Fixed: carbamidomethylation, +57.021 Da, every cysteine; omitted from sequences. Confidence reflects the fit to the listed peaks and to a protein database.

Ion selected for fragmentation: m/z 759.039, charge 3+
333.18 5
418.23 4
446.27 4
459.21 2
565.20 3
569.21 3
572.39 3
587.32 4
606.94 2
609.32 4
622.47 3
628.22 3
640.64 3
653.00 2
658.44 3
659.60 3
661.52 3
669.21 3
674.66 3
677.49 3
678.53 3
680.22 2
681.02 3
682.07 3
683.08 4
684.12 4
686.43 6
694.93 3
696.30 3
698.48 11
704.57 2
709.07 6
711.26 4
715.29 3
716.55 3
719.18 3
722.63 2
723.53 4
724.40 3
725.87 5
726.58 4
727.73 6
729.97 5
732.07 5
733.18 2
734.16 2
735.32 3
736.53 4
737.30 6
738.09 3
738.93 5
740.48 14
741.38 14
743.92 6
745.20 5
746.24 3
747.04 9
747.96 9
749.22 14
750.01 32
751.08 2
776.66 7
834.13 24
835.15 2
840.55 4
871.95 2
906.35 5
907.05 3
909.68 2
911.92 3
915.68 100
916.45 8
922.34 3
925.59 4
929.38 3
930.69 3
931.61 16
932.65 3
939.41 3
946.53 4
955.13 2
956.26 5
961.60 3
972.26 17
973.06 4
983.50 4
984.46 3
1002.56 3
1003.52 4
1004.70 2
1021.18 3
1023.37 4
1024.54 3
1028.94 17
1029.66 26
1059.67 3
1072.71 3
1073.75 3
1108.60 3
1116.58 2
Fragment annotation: b3 333.18; y15++ or b15++ 834.13; y16++ or b16++ 915.68; y17++ 972.26; y18++ 1028.94
Candidates:
- AFNIYDTGYELNGHAYVISK [0.99]
PTMs: none
Theoretical neutral mass: 2274.0957 Da
Explained intensity: 27%
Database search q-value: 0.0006
Source protein: Peptidase M16C associated domain-containing protein (KP509_22G008200, A0A8T2S2I4)
Organism: Ceratopteris richardii
Measured neutral mass: 2274.095 Da
Residues whose order the peaks leave open: A1-F2, I4-K20

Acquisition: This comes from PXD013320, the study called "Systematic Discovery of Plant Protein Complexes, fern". The biological source of the sample is Ceratopteris richardii. Experimental condition: run type: fraction series; material: frond extract; extract: native extract, size exclusion chromatography. Protease used: trypsin. Which instrument? Orbitrap Fusion. Fragment tolerance: 0.5 m/z.